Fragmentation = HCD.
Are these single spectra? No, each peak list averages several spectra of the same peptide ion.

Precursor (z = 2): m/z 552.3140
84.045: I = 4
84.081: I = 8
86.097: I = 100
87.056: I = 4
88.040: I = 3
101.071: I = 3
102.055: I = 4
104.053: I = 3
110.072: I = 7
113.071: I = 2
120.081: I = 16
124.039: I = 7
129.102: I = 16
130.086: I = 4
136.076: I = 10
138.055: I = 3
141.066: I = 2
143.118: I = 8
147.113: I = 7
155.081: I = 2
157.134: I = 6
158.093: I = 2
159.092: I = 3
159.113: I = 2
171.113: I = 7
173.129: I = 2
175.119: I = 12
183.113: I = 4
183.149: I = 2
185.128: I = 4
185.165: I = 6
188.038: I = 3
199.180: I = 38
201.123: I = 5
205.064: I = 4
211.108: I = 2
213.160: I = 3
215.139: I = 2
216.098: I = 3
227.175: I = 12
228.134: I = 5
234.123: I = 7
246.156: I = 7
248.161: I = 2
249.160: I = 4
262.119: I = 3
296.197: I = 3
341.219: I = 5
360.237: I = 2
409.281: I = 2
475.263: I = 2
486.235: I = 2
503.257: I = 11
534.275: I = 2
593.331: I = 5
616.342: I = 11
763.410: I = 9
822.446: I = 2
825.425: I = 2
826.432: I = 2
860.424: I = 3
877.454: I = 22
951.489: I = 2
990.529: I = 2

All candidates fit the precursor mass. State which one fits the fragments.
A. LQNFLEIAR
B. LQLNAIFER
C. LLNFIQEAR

C: LLNFIQEAR. b and y ions that find a matching peak: 5 for A, 2 for B and 9 for C.

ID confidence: almost certain, 99%
What each peak is: imm(E-H2O) at 84.045, imm(L/I) at 86.097, imm(N) at 87.056, imm(Q) at 101.071, imm(E) at 102.055, imm(F) at 120.081, y1-NH3 at 158.093, y1 at 175.119, a2 at 199.180, b2 at 227.175, int. LN at 228.134, int. NF-CO at 234.123, y2 at 246.156, int. NF at 262.119, b3 at 341.219, y4-NH3 at 486.235, y4 at 503.257, y5 at 616.342, y6 at 763.410, y7-NH3 at 860.424, y7 at 877.454, y8 at 990.529